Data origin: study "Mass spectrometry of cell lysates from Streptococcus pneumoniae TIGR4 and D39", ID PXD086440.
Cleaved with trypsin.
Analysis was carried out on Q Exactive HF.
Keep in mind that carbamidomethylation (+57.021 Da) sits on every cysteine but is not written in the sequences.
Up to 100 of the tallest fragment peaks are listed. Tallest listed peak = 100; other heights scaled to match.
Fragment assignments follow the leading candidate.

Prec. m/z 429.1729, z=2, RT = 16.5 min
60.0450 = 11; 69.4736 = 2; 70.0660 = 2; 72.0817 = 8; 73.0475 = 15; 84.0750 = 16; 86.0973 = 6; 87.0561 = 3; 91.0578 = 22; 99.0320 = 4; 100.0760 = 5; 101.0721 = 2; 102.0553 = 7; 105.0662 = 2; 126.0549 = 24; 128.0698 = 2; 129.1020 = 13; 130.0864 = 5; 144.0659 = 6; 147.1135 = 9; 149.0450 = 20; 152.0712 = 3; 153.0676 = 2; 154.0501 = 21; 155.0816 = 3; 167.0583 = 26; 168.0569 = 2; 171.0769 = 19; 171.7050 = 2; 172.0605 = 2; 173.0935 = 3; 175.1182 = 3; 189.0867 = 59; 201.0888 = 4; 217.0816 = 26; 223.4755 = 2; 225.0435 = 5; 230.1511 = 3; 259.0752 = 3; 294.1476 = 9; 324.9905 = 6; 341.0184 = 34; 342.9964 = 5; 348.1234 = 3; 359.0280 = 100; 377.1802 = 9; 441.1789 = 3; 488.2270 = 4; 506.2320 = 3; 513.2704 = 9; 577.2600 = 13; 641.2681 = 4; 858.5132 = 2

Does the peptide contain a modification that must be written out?
Yes - oxidation on M5 and oxidation on M6.

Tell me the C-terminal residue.
K (lysine).

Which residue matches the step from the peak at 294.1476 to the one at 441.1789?
The residue mass of methionine (M) with oxidation is 147.0354, which matches the gap of 147.0313.

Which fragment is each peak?
60.0450 [a1]; 102.0553 [E immonium]; 129.1020 [y1-H2O]; 130.0864 [y1-NH3]; 147.1135 [y1]; 189.0867 [a2]; 217.0816 [b2]; 230.1511 [y2-CH4SO]; 294.1476 [y2]; 348.1234 [int. AEM[Oxidation]]; 441.1789 [y3]; 577.2600 [y5-CH4SO]; 641.2681 [y5]

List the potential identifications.
SEAEM[Oxidation]M[Oxidation]K (prob. 0.99)

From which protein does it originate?
DNA-directed RNA polymerase subunit alpha (rpoA, Q04ML1, Streptococcus pneumoniae), residues 279 to 285.

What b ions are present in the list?
b2.

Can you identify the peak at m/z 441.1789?
At m/z 441.1789 the ion is y3, which denotes the last 3 residues (MMK), charge 1+.

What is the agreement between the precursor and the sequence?
Expected m/z 429.1726; deviation +0.7 ppm.